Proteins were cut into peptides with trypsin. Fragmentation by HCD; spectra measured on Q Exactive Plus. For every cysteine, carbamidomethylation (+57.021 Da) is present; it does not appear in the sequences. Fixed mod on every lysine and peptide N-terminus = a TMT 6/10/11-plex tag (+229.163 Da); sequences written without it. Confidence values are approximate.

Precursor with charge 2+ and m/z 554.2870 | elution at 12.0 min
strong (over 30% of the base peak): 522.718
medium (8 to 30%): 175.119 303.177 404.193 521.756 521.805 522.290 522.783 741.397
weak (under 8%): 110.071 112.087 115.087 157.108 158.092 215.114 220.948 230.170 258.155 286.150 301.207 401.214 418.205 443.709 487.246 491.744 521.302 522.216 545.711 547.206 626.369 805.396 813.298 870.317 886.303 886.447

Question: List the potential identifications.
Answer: AM[+15.9949]LEDQR (0.99)

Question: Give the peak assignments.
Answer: [(303.177, "y2"), (522.290, "parent-CH4SO(2+)"), (741.397, "b5-CH4SO"), (175.119, "y1"), (805.396, "b5"), (230.170, "tag ion"), (158.092, "y1-NH3"), (112.087, "imm R-NH3"), (286.150, "y2-NH3"), (301.207, "b1"), (418.205, "y3"), (157.108, "y1-H2O"), (626.369, "b4-CH4SO")]

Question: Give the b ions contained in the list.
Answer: b1 and b5.

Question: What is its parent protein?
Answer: Oxidoreductase (DQK91_10765, A0A6P1ZH03), residues 194 to 200.

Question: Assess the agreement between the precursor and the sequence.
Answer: The calculated m/z comes out at 554.2869, for an error of +0.1 ppm.